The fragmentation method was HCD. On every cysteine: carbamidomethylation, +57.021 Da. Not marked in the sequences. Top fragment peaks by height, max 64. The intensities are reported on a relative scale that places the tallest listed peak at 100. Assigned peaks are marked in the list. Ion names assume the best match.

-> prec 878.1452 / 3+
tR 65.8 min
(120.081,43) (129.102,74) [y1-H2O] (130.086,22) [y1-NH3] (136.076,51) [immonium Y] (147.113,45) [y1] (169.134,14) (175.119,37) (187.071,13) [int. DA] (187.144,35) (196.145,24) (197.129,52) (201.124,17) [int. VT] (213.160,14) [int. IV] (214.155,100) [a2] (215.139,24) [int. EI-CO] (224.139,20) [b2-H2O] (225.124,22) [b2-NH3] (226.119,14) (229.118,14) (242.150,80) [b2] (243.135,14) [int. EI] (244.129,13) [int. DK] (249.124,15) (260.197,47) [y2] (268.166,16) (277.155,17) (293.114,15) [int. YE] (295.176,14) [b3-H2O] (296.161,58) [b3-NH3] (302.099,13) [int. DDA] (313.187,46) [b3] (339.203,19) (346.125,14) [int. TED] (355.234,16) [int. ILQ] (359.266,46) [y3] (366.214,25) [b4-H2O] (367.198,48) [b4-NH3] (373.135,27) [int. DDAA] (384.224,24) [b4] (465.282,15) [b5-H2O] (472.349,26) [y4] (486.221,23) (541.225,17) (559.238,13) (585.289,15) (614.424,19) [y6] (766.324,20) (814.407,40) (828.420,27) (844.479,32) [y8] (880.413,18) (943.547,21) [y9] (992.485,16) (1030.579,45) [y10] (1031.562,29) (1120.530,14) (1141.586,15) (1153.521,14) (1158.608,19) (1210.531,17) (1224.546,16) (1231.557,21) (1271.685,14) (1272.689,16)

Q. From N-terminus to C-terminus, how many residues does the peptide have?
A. Number of residues: 24.

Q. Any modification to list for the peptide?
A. No, none to report.

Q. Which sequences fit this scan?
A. QLAAVTEDKYEILQSVDDAAIVIK (prob. 0.99)

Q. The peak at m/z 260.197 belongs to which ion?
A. m/z 260.197 is identified as y2, representing the last 2 residues (IK), charge 1+.

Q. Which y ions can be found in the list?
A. y1, y2, y3, y4, y6, y8, y9 and y10.

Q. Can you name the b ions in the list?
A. b2, b3 and b4.